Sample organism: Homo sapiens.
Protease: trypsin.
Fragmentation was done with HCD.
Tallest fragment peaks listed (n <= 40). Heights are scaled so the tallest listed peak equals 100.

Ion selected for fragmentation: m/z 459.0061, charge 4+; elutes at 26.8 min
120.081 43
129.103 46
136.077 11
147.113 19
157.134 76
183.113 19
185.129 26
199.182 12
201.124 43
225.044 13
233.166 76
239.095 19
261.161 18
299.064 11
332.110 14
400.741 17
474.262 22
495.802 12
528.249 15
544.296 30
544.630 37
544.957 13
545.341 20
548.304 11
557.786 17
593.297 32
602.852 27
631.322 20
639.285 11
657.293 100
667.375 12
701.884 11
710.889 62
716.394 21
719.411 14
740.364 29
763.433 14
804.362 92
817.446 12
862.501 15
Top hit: ALEVSEDVKVSKASGVSK (99%)
PTMs: none | Chemical formula: C78H137N21O29 | Calculated monoisotopic mass: 1831.9891 Da | Error: +3.4 ppm | From protein: Melanoma-associated antigen D2 (MAGED2, Q9UNF1) | Location: 48-65 | Species: Homo sapiens
Peak labels: y1 = 147.113, y6 = 548.304, y8 = 763.433, y9 = 862.501, y10++ = 495.802, y11++ = 545.341, y12++ = 602.852, y13++ = 667.375, y14++ = 710.889, y14+++ = 474.262, b2 = 185.129, y1-H2O = 129.103, y14-H2O++ = 701.884, a2 = 157.134, int SED = 332.110